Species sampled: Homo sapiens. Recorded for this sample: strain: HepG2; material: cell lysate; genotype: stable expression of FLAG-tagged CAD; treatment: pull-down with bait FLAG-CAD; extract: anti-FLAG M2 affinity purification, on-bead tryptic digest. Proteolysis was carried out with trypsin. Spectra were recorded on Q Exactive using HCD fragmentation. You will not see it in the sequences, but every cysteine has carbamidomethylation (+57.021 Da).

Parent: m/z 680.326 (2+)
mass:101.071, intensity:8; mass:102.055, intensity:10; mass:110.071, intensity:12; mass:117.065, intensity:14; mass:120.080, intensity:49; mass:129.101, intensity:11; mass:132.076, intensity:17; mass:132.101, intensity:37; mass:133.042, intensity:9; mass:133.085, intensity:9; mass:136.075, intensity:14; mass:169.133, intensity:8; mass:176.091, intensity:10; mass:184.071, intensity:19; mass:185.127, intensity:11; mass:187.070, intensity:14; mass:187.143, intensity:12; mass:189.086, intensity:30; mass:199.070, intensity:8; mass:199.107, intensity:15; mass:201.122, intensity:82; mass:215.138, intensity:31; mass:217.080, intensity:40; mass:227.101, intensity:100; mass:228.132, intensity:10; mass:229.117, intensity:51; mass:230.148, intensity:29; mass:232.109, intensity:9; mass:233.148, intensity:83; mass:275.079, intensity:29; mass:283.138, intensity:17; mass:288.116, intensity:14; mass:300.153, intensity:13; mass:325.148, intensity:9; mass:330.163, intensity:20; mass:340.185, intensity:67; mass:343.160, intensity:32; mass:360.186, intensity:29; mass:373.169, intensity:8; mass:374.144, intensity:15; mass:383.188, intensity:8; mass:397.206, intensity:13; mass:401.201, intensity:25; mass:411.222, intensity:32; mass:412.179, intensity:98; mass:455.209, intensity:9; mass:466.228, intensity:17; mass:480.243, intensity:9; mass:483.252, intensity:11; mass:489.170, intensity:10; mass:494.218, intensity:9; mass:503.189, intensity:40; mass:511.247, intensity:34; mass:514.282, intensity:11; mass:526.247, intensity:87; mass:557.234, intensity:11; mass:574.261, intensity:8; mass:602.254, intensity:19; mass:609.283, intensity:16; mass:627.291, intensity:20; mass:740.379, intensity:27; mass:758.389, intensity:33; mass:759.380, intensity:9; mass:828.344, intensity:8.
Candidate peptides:
#1 DLNCVPEIADTL (near certain, 99%)
Modified residues: only the fixed ones
Molecular formula: C57H94N14O22S
Calculated monoisotopic mass: 1358.6388 Da
Intensity explained: 50%
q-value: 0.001
Protein match: Protein arginine N-methyltransferase 5 (PRMT5, O14744)
Position in protein: 19-30
Species: Homo sapiens
Specificity: one end was not made by the enzyme
Residues the ladder does not order: D1-L2, P6-E7, I8-D10
Peak annotations: int(PEIAD) at 526.247 | y2 at 233.148 | a2 at 201.122 | int(PEI) at 340.185 | b2 at 229.117 | b4 at 503.189 | y1 at 132.101 | y7 at 758.389 | b3 at 343.160 | int(PEIA) at 411.222 | y2-H2O at 215.138 | y7-H2O at 740.379 | y4-H2O at 401.201 | y3-H2O at 330.163 | int(PEIADT) at 627.291 | b5 at 602.254 | int(NCV) at 374.144 | int(ADT) at 288.116 | int(IAD) at 300.153 | y5-H2O at 514.282 | immonium E at 102.055 | b3-H2O at 325.148 | immonium C(cam) at 133.042 | a5 at 574.261 | b7 at 828.344